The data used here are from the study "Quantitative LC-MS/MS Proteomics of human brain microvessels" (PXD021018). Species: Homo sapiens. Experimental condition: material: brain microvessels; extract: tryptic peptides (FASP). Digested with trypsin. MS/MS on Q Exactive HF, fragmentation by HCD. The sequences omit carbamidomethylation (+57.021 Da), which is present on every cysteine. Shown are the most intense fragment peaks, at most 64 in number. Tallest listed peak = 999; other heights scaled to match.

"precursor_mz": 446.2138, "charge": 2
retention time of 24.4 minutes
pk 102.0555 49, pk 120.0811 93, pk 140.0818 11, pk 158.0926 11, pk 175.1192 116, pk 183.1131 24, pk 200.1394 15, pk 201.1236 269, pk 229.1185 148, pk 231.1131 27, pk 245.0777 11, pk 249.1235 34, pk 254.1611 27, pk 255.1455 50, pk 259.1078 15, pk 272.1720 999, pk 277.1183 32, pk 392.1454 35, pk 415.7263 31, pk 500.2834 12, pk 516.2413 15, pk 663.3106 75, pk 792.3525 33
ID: VEFEDPR
Match confidence: 99%
PTMs: none
Chemical formula: C39H58N10O14
Precursor mass error: -0.4 ppm
Matched intensity: 94%
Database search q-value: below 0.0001
Precursor neutral mass: 890.413 Da
Stretches of unproven order: E4-D5
Peak assignments:
272.1720  y2
201.1236  a2
229.1185  b2
175.1192  y1
120.0811  immonium F
663.3106  y5
255.1455  y2-NH3
102.0555  immonium E
392.1454  FED internal
249.1235  EF-CO internal
792.3525  y6
277.1183  EF internal
254.1611  y2-H2O
259.1078  EF-H2O internal
516.2413  y4
245.0777  ED internal
158.0926  y1-NH3